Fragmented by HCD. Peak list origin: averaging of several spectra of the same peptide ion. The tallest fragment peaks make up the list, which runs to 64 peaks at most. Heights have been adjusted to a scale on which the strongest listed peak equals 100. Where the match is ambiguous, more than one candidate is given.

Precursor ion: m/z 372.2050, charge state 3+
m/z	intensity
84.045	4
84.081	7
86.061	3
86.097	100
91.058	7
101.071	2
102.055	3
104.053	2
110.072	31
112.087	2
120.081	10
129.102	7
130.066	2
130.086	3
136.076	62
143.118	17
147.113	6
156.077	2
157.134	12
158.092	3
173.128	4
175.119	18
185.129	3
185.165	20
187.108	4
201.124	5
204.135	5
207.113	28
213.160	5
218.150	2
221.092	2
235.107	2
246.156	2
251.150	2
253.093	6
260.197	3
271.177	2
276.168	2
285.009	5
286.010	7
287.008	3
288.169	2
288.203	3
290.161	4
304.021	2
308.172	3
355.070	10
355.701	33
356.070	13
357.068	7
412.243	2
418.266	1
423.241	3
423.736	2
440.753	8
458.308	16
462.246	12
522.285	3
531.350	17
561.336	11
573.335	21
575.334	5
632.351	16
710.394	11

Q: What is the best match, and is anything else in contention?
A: AYGIHDGLLR, secure, 99%

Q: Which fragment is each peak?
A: imm(L/I) at 86.097 | imm(H) at 110.072 | imm(R-NH3) at 112.087 | imm(Y) at 136.076 | y1-NH3 at 158.092 | y1 at 175.119 | a2 at 207.113 | int(YG) at 221.092 | b2 at 235.107 | int(IH) at 251.150 | int(HD) at 253.093 | y2-NH3 at 271.177 | y2 at 288.203 | int(GIH) at 308.172 | y6²⁺ at 355.701 | y7²⁺ at 412.243 | y8²⁺ at 440.753 | y4 at 458.308 | y9²⁺ at 522.285 | y5 at 573.335 | y6 at 710.394